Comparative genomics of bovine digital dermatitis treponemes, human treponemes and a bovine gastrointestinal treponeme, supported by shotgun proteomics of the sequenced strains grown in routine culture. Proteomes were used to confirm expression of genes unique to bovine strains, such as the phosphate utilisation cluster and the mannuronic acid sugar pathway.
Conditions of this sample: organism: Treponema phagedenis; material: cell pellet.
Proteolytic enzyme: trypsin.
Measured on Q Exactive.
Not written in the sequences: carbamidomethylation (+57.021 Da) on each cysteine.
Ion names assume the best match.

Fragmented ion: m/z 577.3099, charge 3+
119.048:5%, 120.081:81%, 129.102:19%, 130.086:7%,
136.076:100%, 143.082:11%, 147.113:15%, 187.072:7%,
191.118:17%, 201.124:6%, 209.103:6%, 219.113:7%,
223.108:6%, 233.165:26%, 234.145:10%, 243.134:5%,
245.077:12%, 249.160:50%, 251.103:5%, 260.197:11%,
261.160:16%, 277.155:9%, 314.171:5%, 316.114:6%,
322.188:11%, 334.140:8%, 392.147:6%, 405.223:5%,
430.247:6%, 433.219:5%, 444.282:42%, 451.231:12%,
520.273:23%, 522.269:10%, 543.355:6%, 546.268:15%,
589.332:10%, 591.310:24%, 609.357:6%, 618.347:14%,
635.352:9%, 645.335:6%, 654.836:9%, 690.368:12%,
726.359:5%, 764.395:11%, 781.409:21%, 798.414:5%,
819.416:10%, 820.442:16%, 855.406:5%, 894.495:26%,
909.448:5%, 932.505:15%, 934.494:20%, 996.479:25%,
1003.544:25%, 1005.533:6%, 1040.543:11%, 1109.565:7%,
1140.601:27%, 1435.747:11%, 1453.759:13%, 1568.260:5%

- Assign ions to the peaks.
  147.113,y1 +K
234.145,y2 +S
520.273,y6
591.310,y7 +A
819.416,y9 +EV
932.505,y10 +L
1003.544,y11 +A
1140.601,y12 +H
1453.759,y15 +EAL
277.155,b2 +YL
798.414,b7
1040.543,b9 +LE
129.102,y1-H2O
130.086,y1-NH3
1435.747,y15-H2O
249.160,a2
209.103,internal HA
243.134,internal LE
314.171,internal LEA
322.188,internal ALH
451.231,internal EALH
136.076,imm(Y)

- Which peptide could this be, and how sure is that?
  * YLEALHALEVAGGTASK: 0.99

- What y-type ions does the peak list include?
  y1, y2, y6, y7, y9, y10, y11, y12 and y15.

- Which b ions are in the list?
  b2, b7 and b9.

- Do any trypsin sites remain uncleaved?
  No missed cleavages.

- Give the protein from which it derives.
  Tetratricopeptide repeat protein (FUT82_12950, A0AAE6IV57, Treponema phagedenis), residues 298 to 314; number of other genes with the same peptide: 1.